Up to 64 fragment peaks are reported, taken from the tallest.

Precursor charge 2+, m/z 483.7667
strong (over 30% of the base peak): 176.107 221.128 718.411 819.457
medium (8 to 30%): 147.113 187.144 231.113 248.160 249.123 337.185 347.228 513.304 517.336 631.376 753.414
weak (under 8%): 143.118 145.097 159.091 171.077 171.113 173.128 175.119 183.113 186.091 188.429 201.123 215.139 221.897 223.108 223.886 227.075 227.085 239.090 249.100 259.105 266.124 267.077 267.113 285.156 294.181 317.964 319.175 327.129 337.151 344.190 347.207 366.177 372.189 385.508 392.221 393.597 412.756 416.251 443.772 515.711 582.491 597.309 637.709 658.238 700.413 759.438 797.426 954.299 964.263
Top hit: FTSNGLVTK
Certainty: 99%
Calculated mass: 965.5182 Da
Error: +0.7 ppm
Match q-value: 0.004
From protein: Cytoplasmic dynein 1 heavy chain 1 (Dync1h1, Q9JHU4)
Residues: 2425-2433
Observed mass: 965.519 Da
Residues whose order the peaks leave open: G5-L6
Fragment annotation: 147.113 -> y1, 248.160 -> y2, 347.228 -> y3, 517.336 -> y5, 631.376 -> y6, 718.411 -> y7, 819.457 -> y8, 249.123 -> b2, 231.113 -> b2-H2O, 221.128 -> a2, 143.118 -> internal-GL-CO, 171.113 -> internal-GL, 173.128 -> internal-VT-CO, 183.113 -> internal-VT-H2O, 201.123 -> internal-VT, 259.105 -> internal-SNG, 285.156 -> internal-NGL, 372.189 -> internal-SNGL

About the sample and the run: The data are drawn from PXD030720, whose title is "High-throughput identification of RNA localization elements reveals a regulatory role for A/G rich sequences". Taxon: Mus musculus. Digested with trypsin. The spectra were recorded on Q Exactive HF. These are deconvoluted peaks, so an ion of higher charge, the precursor included, can appear at its 1+ m/z.